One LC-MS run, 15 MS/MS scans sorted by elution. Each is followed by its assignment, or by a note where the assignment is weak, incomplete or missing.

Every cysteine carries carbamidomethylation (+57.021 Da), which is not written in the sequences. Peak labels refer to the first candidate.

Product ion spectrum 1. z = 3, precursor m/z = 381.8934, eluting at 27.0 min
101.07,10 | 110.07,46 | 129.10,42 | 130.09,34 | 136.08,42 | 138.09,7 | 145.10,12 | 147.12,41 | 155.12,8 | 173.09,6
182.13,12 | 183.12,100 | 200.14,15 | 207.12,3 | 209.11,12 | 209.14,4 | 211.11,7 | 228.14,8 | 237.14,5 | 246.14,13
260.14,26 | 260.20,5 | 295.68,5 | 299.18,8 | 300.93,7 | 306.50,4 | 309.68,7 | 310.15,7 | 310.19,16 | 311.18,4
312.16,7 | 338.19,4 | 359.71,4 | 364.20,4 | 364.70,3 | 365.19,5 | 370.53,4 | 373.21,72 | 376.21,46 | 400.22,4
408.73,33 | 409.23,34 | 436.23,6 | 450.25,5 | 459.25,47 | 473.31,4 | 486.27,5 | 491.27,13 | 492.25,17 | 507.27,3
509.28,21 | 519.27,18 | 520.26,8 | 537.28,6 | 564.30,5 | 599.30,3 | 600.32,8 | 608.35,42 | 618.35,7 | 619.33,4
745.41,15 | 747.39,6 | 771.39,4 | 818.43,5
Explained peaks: y1 = 147.12; y2 = 260.20; y4 = 473.31; b4 = 486.27; b5 = 600.32; y1-H2O = 129.10; y1-NH3 = 130.09; y9-NH3^2 = 507.27
Shortlist:
- LRSENANVIK, probability 90%
Modified residues: none; Formula: C48H86N16O16; Precursor error: +15.4 ppm; Explained intensity: 14%; Residues the ladder does not order: L1-E4, N7-V8

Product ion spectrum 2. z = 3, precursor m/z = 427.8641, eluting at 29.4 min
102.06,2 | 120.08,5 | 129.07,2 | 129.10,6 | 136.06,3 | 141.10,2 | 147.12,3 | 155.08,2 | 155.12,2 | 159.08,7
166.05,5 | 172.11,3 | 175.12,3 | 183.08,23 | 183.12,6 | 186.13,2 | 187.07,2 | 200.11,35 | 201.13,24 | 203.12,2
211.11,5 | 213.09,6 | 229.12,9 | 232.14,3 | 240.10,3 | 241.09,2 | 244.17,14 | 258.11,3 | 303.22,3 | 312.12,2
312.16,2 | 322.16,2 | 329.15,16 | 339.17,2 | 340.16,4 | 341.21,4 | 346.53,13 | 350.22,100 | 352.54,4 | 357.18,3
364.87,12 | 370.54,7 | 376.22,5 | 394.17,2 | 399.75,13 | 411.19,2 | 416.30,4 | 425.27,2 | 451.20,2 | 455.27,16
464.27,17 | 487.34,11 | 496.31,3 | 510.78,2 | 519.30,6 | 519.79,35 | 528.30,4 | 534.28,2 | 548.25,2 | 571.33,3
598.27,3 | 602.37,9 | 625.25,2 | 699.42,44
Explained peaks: y1 = 175.12; y2 = 232.14; y5 = 625.25; y9^2 = 548.25; b2 = 187.07; a2 = 159.08
Shortlist:
- DANDKLMM[Oxidation]DGR, probability 45%
- DANDKLM[Oxidation]MDGR, probability 40%
The doubt is over which residue is modified.

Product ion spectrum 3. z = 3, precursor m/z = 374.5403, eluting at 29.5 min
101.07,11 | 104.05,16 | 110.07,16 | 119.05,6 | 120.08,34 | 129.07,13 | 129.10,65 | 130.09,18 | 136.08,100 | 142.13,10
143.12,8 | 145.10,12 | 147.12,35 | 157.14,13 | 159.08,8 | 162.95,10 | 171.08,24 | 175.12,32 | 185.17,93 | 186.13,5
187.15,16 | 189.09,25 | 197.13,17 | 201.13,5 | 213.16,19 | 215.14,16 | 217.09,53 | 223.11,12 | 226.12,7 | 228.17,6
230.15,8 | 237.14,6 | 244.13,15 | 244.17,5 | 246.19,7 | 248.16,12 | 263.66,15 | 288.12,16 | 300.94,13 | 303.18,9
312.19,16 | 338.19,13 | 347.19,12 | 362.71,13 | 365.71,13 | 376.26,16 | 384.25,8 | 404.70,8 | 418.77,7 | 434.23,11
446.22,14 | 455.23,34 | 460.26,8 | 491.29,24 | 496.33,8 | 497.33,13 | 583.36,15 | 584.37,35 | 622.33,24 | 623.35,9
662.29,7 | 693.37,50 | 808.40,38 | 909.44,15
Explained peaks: y1 = 147.12; y2 = 248.16; y3 = 376.26; y4 = 491.29; y5 = 622.33; y6 = 693.37; y6^2 = 347.19; y7 = 808.40; y7^2 = 404.70; y8 = 909.44; y8^2 = 455.23; b2 = 213.16; y1-H2O = 129.10; y1-NH3 = 130.09; y2-H2O = 230.15; y6-H2O^2 = 338.19; y8-H2O^2 = 446.22; a2 = 185.17; int(TDA) = 288.12; immonium M = 104.05
Shortlist:
- VITDAMDKTK, probability 99%
Modified residues: none; Formula: C47H84N12O17S; Precursor error: +17.1 ppm; Explained intensity: 43%; Residues the ladder does not order: V1-I2

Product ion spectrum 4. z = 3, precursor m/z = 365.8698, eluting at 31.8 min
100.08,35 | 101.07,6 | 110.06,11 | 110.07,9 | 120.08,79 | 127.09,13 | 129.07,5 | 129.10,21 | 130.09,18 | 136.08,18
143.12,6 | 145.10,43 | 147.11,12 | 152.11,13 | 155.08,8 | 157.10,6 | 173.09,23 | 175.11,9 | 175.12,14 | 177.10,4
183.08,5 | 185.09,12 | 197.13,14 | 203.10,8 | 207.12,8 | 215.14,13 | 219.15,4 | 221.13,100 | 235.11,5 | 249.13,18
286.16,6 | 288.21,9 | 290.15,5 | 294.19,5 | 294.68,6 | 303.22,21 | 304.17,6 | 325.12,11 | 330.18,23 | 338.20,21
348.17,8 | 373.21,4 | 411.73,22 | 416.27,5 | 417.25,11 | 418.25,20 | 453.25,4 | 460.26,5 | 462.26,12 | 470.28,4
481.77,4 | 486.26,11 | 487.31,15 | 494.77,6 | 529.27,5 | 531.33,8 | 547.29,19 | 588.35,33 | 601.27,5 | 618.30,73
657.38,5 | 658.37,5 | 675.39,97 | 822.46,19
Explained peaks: y1 = 147.11; y2 = 303.22; y2^2 = 152.11; y3 = 418.25; y4 = 531.33; y5 = 588.35; y5^2 = 294.68; y6 = 675.39; y6^2 = 338.20; y7 = 822.46; y7^2 = 411.73; y8^2 = 462.26; b2 = 173.09; y1-H2O = 129.10; y1-NH3 = 130.09; y6-H2O = 657.38; y8-H2O^2 = 453.25; b2-H2O = 155.08; a2 = 145.10; int(TT-CO) = 175.11; int(TT-H2O) = 185.09; int(TT) = 203.10; int(FS-CO) = 207.12; int(TF-CO) = 221.13; int(FS) = 235.11; int(TF) = 249.13; immonium F = 120.08
Shortlist:
- ATTFSGLDRK, probability 99%
Modified residues: none; Formula: C47H78N14O16; Precursor error: +14.2 ppm; Explained intensity: 61%; Residues the ladder does not order: A1-T2

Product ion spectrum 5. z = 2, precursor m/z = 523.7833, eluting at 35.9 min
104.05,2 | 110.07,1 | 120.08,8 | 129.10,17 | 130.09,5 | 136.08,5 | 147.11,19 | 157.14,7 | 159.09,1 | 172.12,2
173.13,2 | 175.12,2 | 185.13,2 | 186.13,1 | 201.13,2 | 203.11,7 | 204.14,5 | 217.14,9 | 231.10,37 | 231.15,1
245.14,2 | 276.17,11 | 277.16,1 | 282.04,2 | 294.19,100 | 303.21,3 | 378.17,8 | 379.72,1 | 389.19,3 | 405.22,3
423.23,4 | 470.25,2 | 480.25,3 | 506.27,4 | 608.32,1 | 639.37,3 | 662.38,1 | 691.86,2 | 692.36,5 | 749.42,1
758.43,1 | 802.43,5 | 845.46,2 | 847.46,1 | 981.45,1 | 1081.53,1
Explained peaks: y1 = 147.11; y6 = 639.37; y7 = 802.43; b2 = 245.14; y1-NH3 = 130.09; a2 = 217.14; immonium M = 104.05; immonium H = 110.07; immonium Y = 136.08
Shortlist:
- MLYGLANHK, probability 90%
Modified residues: none; Formula: C47H75N13O12S; Precursor error: +13.5 ppm; Explained intensity: 17%; Residues the ladder does not order: M1-L2, G4-H8

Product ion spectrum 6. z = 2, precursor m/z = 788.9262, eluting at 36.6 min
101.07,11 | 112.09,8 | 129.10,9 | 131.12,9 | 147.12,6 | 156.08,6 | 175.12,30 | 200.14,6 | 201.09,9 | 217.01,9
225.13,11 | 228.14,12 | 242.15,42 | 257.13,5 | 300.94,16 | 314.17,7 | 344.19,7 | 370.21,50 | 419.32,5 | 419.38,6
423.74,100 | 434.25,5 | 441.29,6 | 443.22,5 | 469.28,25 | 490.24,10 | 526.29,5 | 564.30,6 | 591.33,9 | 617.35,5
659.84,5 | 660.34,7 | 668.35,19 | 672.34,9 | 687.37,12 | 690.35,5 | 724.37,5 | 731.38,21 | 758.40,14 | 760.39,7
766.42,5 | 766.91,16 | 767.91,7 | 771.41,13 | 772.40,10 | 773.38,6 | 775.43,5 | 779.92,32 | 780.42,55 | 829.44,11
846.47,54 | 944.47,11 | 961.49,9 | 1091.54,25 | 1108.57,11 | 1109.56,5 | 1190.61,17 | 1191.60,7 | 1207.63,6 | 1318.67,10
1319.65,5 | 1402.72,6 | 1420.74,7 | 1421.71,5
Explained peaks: y1 = 175.12; y5 = 617.35; y7 = 775.43; y8 = 846.47; y8^2 = 423.74; y9 = 961.49; y10 = 1108.57; y11 = 1207.63; y12^2 = 668.35; b2 = 242.15; b3 = 370.21; b4 = 469.28; b6 = 731.38; b13 = 1402.72; y6-NH3 = 687.37; y7-NH3 = 758.40; y8-NH3 = 829.44; y9-NH3 = 944.47; y10-NH3 = 1091.54; y11-NH3 = 1190.61; y12-NH3 = 1318.67; y12-NH3^2 = 659.84; b2-NH3 = 225.13; a4 = 441.29; prec-H2O^2 = 779.92; prec-NH3^2 = 780.42; int(QV-CO) = 200.14; int(QV) = 228.14; int(QQ) = 257.13; int(QVFD) = 490.24; immonium Q = 101.07; immonium R-NH3 = 112.09; y12-NH3^2+i = 660.34
Shortlist:
- LQQVFDAASATNRR, probability 99%
Modified residues: none; Formula: C66H109N23O22; Precursor error: +16.5 ppm; Explained intensity: 74%; Residues the ladder does not order: L1-Q2, A8-S9, A10-R13

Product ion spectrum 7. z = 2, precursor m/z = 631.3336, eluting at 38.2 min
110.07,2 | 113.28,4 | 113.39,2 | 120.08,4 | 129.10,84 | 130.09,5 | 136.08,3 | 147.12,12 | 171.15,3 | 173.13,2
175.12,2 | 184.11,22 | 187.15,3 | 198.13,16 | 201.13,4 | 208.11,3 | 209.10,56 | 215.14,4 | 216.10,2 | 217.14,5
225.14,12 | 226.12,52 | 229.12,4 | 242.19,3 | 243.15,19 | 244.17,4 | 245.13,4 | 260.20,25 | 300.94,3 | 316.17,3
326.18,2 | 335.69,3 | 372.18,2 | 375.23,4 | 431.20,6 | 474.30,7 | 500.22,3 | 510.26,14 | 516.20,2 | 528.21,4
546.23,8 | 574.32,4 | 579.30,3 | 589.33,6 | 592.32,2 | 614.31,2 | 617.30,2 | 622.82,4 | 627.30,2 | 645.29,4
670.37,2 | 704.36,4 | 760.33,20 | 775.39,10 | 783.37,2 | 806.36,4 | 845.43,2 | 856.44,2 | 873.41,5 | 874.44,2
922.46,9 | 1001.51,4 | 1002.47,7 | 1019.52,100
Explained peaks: y1 = 147.12; y2 = 260.20; y3 = 375.23; y4 = 474.30; y5 = 589.33; y6 = 704.36; y7 = 775.39; y8 = 922.46; y9 = 1019.52; y9^2 = 510.26; y10^2 = 574.32; b2 = 243.15; b9 = 1002.47; y1-H2O = 129.10; y1-NH3 = 130.09; y2-H2O = 242.19; y9-H2O = 1001.51; b2-H2O = 225.14; b2-NH3 = 226.12; prec-NH3^2 = 622.82; int(DL-CO) = 201.13; int(PF-CO) = 217.14; int(DL) = 229.12; int(PF) = 245.13; int(PFA) = 316.17; int(PFAD) = 431.20; int(PFADD) = 546.23; immonium F = 120.08
Shortlist:
- NKPFADDVDLK, probability 99%
Modified residues: none; Formula: C56H88N14O19; Precursor error: +14.0 ppm; Explained intensity: 68%; Residues the ladder does not order: none

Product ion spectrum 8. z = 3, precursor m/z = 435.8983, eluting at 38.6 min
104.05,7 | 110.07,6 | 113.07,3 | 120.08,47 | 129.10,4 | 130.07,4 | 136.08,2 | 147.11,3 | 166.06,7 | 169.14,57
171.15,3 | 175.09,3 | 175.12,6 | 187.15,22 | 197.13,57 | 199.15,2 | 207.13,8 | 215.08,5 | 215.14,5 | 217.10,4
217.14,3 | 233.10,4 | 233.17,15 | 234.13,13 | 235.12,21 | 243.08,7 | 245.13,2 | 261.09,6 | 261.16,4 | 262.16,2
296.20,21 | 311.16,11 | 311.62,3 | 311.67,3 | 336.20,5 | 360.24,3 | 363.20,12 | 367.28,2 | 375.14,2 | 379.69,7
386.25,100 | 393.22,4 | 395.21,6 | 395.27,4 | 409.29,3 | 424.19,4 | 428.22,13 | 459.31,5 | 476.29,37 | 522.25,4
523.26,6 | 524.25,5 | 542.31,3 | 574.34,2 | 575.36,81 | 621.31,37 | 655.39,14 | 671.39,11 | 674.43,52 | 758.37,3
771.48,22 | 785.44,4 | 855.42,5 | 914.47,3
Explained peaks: y1 = 147.11; y3 = 360.24; y4 = 459.31; y5 = 574.34; y6 = 671.39; y6^2 = 336.20; y7 = 785.44; y7^2 = 393.22; y8 = 914.47; y9^2 = 523.26; b2 = 261.16; y1-H2O = 129.10; a2 = 233.17; immonium M = 104.05; immonium F = 120.08
Shortlist:
- FLMENPDVGRK, probability 90%
Modified residues: none; Formula: C57H92N16O17S; Precursor error: +14.0 ppm; Explained intensity: 15%; Residues the ladder does not order: F1-L2, G9-R10
Probable co-eluting peptide: VPVVLTSR (2+), giving y1 = 175.12; b2 = 197.13; y2 = 262.16; b3 = 296.20; y3 = 363.20; b4 = 395.27; y4 = 476.29; y5 = 575.36; y6 = 674.43; y7 = 771.48

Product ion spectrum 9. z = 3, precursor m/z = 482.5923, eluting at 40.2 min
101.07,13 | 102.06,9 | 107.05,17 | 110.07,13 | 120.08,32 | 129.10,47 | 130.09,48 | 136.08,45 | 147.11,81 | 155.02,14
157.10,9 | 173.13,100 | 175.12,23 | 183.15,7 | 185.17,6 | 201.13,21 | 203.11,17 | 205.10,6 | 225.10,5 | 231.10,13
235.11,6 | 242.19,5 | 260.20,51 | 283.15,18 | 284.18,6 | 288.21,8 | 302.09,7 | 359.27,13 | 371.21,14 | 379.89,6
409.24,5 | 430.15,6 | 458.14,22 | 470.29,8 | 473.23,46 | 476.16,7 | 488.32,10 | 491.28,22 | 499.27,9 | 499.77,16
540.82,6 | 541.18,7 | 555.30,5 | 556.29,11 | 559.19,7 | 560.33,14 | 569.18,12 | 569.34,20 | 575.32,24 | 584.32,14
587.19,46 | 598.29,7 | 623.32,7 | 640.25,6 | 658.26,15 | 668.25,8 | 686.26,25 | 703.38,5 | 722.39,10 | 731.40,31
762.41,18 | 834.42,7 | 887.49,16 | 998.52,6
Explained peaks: y1 = 147.11; y3 = 371.21; y5 = 584.32; y6 = 731.40; y8 = 887.49; y11^2 = 623.32; b2 = 201.13; y1-H2O = 129.10; y1-NH3 = 130.09; y9-NH3 = 998.52; y9-H2O^2 = 499.27; y9-NH3^2 = 499.77; b6-H2O = 598.29; a2 = 173.13; immonium Q = 101.07; immonium E = 102.06; immonium H = 110.07; immonium F = 120.08
Shortlist:
- SLTEQGVFNVSHK, probability 99%
Modified residues: none; Formula: C63H100N18O21; Precursor error: +16.6 ppm; Explained intensity: 42%; Residues the ladder does not order: S1-L2, T3-Q5, G6-V7, N9-V10, S11-H12

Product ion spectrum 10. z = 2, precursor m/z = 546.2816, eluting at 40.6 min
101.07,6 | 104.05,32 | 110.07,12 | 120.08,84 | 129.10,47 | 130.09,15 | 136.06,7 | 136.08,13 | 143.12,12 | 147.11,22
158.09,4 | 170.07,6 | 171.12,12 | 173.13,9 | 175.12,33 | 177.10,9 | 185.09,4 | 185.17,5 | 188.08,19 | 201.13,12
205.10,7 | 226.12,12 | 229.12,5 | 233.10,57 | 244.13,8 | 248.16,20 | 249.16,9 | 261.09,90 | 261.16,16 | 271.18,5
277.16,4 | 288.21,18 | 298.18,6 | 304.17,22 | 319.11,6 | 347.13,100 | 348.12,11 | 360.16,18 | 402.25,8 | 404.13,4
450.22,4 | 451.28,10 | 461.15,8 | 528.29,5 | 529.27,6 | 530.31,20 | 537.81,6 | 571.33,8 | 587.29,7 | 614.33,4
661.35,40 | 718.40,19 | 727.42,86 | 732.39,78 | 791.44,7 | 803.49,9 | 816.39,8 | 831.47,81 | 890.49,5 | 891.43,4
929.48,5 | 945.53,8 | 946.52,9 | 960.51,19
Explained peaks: y1 = 175.12; y2 = 288.21; y3 = 402.25; y4 = 530.31; y5 = 661.35; y6 = 732.39; y7 = 831.47; y8 = 960.51; b2 = 261.09; b3 = 360.16; y1-NH3 = 158.09; y2-NH3 = 271.18; a2 = 233.10; int(VA-CO) = 143.12; int(VA) = 171.12; int(EV-CO) = 201.13; int(EV) = 229.12; immonium Q = 101.07; immonium M = 104.05
Shortlist:
- MEVAMQNIR, probability 90%
Modified residues: none; Formula: C44H78N14O14S2; Precursor error: +20.4 ppm; Explained intensity: 44%; Residues the ladder does not order: none

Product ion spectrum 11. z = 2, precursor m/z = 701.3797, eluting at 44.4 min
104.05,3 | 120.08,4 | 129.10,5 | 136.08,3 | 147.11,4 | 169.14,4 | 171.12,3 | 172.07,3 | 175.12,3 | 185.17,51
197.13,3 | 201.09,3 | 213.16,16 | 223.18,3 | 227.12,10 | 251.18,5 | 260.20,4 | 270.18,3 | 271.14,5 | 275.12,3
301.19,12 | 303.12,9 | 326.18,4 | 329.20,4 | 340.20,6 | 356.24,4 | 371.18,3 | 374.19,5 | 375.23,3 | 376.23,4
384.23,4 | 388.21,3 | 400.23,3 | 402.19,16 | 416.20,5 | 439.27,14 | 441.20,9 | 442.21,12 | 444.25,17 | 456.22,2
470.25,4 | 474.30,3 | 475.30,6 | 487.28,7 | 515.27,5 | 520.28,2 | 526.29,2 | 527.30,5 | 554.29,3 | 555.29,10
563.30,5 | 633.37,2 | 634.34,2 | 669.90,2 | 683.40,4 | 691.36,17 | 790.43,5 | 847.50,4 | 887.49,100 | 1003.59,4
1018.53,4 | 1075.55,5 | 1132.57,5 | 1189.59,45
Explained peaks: y1 = 175.12; y3 = 329.20; y4 = 400.23; y5 = 563.30; y6 = 634.34; y7 = 691.36; y8 = 790.43; y9 = 887.49; y9^2 = 444.25; y10 = 1018.53; y11 = 1075.55; y12 = 1132.57; y13 = 1189.59; b2 = 213.16; b3 = 270.18; b5 = 384.23; b6 = 515.27; a2 = 185.17; a5 = 356.24; a6 = 487.28; int(PV-CO) = 169.14; int(IG) = 171.12; int(GGG) = 172.07; int(PV) = 197.13; int(GGGM) = 303.12; immonium M = 104.05; immonium Y = 136.08
Shortlist:
- VIGGGMPVGAYAGPR, probability 99%
Modified residues: none; Formula: C62H100N18O17S; Precursor error: +15.3 ppm; Explained intensity: 63%; Residues the ladder does not order: V1-I2, G13-P14

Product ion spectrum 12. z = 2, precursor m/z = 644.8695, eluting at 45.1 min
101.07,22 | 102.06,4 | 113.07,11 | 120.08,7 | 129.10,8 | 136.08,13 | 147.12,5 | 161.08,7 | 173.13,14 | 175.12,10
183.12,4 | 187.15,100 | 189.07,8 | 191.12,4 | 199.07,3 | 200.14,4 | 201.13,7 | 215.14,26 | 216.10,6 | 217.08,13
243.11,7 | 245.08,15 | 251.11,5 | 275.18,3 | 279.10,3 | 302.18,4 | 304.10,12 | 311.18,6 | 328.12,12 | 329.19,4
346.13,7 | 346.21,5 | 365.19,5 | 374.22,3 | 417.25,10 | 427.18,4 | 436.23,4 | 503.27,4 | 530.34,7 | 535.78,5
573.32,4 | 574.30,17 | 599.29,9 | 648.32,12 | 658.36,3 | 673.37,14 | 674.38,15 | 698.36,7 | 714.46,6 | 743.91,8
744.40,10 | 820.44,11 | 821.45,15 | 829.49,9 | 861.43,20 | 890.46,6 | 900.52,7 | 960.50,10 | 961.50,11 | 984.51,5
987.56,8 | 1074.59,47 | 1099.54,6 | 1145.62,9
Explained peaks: y1 = 147.12; y3 = 275.18; y4 = 346.21; y5 = 417.25; y6 = 530.34; y8 = 714.46; y9 = 829.49; y10 = 900.52; y11 = 987.56; y12 = 1074.59; b2 = 215.14; b3 = 302.18; y1-H2O = 129.10; y2-H2O = 200.14; y2-NH3 = 201.13; y4-NH3 = 329.19; a2 = 187.15
Shortlist:
- TISSADALIAAGAK, probability 99%
Modified residues: none; Formula: C55H97N15O20; Precursor error: +16.3 ppm; Explained intensity: 39%; Residues the ladder does not order: T1-I2, A7-L8, G12-A13
Probable co-eluting peptide: GMDYFVAEQAR (2+), giving y1 = 175.12; b2 = 189.07; b3 = 304.10; y3 = 374.22; y4 = 503.27; y5 = 574.30; y6 = 673.37; y7 = 820.44

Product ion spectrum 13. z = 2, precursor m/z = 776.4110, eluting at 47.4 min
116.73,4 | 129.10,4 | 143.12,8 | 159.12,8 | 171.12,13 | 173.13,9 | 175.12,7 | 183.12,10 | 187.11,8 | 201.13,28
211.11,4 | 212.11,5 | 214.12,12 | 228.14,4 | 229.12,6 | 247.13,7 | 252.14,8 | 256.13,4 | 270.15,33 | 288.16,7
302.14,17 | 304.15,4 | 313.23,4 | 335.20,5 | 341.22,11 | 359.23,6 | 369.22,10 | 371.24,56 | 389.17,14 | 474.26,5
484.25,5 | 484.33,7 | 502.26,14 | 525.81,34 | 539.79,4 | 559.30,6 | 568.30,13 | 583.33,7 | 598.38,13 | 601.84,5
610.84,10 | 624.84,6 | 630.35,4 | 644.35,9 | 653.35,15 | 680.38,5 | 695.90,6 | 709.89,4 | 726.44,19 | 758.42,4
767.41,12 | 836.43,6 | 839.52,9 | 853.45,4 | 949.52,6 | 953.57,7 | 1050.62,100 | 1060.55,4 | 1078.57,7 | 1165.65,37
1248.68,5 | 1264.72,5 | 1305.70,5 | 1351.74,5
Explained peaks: y2 = 247.13; y3 = 304.15; y5 = 474.26; y8 = 853.45; b2 = 229.12; b7 = 836.43; b8 = 949.52; b9 = 1078.57; b9^2 = 539.79; b10^2 = 568.30; b11 = 1248.68; b11^2 = 624.84; b12 = 1305.70; b12^2 = 653.35; b13^2 = 709.89; b2-H2O = 211.11; b9-H2O = 1060.55; b10-H2O^2 = 559.30; b12-H2O^2 = 644.35; a2 = 201.13; prec-H2O^2 = 767.41; int(GLG) = 228.14; int(GLGL) = 341.22
Shortlist:
- EVNKIDHLEGLGLD, probability 90%
Modified residues: none; Formula: C67H110N18O24; Precursor error: +8.6 ppm; Explained intensity: 24%; Residues the ladder does not order: E1-V2, N3-D6
Probable co-eluting peptide: LSSVDPNLQNIPVR (2+), giving y1 = 175.12; b3 = 288.16; y3 = 371.24; y4 = 484.33; b5 = 502.26; y5 = 598.38; y6 = 726.44; y7 = 839.52; y9 = 1050.62; y10 = 1165.65; y11 = 1264.72; y12 = 1351.74

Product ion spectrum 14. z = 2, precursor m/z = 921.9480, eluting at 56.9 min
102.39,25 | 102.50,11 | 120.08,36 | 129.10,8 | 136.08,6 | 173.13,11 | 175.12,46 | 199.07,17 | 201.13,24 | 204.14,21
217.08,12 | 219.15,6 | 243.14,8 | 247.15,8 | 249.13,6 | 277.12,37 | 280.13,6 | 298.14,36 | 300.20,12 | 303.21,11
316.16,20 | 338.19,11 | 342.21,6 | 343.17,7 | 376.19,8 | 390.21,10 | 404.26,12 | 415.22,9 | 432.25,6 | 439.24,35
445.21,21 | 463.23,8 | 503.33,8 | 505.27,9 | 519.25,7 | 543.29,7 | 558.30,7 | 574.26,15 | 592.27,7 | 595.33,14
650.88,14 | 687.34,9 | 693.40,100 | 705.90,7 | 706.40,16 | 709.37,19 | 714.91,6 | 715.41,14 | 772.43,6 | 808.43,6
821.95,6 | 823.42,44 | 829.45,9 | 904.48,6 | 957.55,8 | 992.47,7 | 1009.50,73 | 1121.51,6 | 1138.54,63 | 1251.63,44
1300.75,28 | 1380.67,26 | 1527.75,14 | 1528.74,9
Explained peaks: y1 = 175.12; y2 = 338.19; y3 = 439.24; y5 = 595.33; y6 = 709.37; y7 = 823.42; y8 = 1009.50; y9 = 1138.54; y10 = 1251.63; y11 = 1380.67; y12 = 1527.75; b2 = 217.08; b3 = 316.16; b4 = 463.23; b5 = 592.27; y8-NH3 = 992.47; y9-NH3 = 1121.51; b2-H2O = 199.07; b3-H2O = 298.14; b4-H2O = 445.21; b5-H2O = 574.26; b6-H2O = 687.34; int(VT-CO) = 173.13; int(VT) = 201.13; int(VF-CO) = 219.15; int(EL) = 243.14; int(VF) = 247.15; int(FE-CO) = 249.13; int(FE) = 277.12; int(VFE) = 376.19; int(FEL) = 390.21; int(FELE) = 519.25; immonium F = 120.08; immonium Y = 136.08
Shortlist:
- ESVFELEWNNGVTYR, probability 99%
Modified residues: none; Formula: C83H119N21O27; Precursor error: +12.5 ppm; Explained intensity: 64%; Residues the ladder does not order: E1-S2, G11-V12

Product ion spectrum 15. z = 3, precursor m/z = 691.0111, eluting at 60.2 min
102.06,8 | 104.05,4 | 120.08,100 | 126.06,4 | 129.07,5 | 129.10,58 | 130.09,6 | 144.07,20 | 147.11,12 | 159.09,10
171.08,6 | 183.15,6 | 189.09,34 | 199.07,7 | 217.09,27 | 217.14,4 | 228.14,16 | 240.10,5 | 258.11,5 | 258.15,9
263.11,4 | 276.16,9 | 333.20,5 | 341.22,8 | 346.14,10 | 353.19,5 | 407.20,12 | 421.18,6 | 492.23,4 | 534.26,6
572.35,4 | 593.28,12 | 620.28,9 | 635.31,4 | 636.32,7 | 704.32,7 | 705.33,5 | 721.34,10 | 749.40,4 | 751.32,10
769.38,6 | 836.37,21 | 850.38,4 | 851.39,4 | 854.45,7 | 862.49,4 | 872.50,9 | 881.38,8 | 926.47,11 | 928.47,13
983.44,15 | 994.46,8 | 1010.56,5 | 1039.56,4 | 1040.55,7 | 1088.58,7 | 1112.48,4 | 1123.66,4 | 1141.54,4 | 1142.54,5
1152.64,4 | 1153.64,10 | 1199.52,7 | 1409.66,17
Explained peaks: y1 = 147.11; y2 = 276.16; y3 = 407.20; y4 = 593.28; y5 = 721.34; y6 = 836.37; y7 = 983.44; y7^2 = 492.23; y8 = 1112.48; y9 = 1199.52; y11 = 1409.66; y11^2 = 705.33; y12^2 = 769.38; b2 = 217.09; b4 = 421.18; b5 = 534.26; b8 = 872.50; b10 = 1088.58; y1-H2O = 129.10; y1-NH3 = 130.09; y2-H2O = 258.15; y5-NH3 = 704.32; b2-H2O = 199.07; b3-H2O = 346.14; a2 = 189.09; int(FD) = 263.11; immonium E = 102.06; immonium M = 104.05; immonium F = 120.08; immonium W = 159.09
Shortlist:
- DTFGLKPISEFDQWMEK, probability 99%
Modified residues: none; Formula: C95H139N21O29S; Precursor error: +16.7 ppm; Explained intensity: 66%; Residues the ladder does not order: D1-T2, F3-G4, P7-I8

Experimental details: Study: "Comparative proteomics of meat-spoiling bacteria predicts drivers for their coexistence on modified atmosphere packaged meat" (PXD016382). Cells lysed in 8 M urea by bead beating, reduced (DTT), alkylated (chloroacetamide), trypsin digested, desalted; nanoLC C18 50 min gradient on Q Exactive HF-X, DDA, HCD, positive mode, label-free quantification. The sample: material: bacterial cells; medium: meat simulation medium; time: exponential growth phase. Cleaved with trypsin. The mass spectrometer used was Q Exactive HF-X, with HCD as the fragmentation method.